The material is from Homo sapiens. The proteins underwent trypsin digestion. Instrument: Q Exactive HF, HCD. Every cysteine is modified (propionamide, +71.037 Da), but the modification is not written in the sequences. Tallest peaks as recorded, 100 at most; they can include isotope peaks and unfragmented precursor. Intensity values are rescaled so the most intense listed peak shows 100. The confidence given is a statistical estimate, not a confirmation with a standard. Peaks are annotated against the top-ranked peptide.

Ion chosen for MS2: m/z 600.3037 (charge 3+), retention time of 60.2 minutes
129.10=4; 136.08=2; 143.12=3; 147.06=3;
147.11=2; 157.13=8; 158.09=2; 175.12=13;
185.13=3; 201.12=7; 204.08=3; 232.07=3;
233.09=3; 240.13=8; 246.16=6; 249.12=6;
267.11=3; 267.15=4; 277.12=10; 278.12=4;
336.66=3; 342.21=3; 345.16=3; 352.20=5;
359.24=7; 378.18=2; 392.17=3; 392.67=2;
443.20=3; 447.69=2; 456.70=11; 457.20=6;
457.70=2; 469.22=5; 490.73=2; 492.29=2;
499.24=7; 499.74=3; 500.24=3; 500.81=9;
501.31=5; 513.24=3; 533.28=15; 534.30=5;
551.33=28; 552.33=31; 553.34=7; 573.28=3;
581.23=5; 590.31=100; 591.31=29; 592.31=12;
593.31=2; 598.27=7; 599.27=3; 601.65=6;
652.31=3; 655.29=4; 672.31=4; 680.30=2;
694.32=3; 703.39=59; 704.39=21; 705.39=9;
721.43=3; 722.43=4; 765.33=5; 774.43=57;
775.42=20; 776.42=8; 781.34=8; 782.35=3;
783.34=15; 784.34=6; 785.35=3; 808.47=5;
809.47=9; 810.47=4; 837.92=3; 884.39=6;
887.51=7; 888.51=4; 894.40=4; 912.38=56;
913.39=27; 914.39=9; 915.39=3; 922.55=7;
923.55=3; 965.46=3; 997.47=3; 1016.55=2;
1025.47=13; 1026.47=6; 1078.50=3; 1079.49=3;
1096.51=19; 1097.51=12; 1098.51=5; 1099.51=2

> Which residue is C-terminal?
Arginine, R.

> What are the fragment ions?
175.12 y1, 246.16 y2, 359.24 y3, 533.28 y4, 267.15 y4^2, 590.31 y5, 703.39 y6, 352.20 y6^2, 774.43 y7, 887.51 y8, 1016.55 y9, 233.09 b2, 469.22 b4, 598.27 b5, 655.29 b6, 783.34 b7, 392.17 b7^2, 912.38 b8, 456.70 b8^2, 1025.47 b9, 513.24 b9^2, 1096.51 b10, 158.09 y1-NH3, 342.21 y3-NH3, 573.28 y5-NH3, 765.33 b7-H2O, 447.69 b8-H2O^2, 1078.50 b10-H2O, 884.39 a8, 997.47 a9, 157.13 internal LA-CO, 185.13 internal LA, 201.12 internal TV, 204.08 internal GC-CO, 232.07 internal GC, 267.11 internal HE, 345.16 internal LGC, 392.67 b7^2 isotope, 457.20 b8^2 isotope, 457.70 b8^2 2nd isotope, 591.31 y5 isotope, 592.31 y5 2nd isotope, 593.31 y5 3rd isotope, 599.27 b5 isotope, 704.39 y6 isotope, 705.39 y6 2nd isotope, 775.42 y7 isotope, 776.42 y7 2nd isotope, 784.34 b7 isotope, 785.35 b7 2nd isotope, 888.51 y8 isotope, 913.39 b8 isotope, 914.39 b8 2nd isotope, 915.39 b8 3rd isotope, 1026.47 b9 isotope, 1097.51 b10 isotope, 1098.51 b10 2nd isotope, 1099.51 b10 3rd isotope

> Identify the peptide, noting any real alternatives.
1. MTVHEGQELALGCLAR [99%]

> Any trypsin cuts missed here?
Missed cleavages: none.

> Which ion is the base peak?
The peak at m/z 590.31 is y5: the last 5 residues (GCLAR), charge 1+.

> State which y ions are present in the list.
y1, y2, y3, y4, y5, y6, y7, y8 and y9.